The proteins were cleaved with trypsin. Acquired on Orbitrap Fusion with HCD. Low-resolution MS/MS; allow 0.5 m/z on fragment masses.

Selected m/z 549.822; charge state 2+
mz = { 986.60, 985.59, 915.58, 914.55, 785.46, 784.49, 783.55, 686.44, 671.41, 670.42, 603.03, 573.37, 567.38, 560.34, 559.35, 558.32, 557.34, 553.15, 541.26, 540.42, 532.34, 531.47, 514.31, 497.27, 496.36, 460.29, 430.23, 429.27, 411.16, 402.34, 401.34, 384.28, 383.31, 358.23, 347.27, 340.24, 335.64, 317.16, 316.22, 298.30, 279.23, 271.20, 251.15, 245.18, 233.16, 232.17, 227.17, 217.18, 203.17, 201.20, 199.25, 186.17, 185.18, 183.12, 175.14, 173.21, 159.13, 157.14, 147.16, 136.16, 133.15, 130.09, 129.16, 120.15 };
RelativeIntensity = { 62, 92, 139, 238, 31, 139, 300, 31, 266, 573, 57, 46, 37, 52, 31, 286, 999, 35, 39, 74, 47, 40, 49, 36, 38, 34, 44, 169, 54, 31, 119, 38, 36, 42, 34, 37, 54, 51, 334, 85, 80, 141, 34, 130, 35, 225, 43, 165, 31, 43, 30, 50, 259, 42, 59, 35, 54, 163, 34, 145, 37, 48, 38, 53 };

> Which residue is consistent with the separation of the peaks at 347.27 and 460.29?
Spacing 113.02 -> leucine or isoleucine (L/I), residue mass 113.08.

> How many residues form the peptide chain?
Residues: 10.

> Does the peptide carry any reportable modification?
None.

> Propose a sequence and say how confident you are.
  LAMILPLDGR	99%

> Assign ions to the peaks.
175.14 = y1, 232.17 = y2, 347.27 = y3, 460.29 = y4, 557.34 = y5, 279.23 = y5^2+, 670.42 = y6, 783.55 = y7, 914.55 = y8, 985.59 = y9, 185.18 = b2, 316.22 = b3, 429.27 = b4, 298.30 = b3-H2O, 401.34 = a4, 157.14 = a2 or y1-H2O, 430.23 = b4 M+1, 558.32 = y5 M+1, 671.41 = y6 M+1, 784.49 = y7 M+1, 915.58 = y8 M+1, 986.60 = y9 M+1

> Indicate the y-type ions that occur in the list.
y1, y2, y3, y4, y5, y6, y7, y8 and y9.

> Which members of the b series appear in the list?
b2, b3 and b4.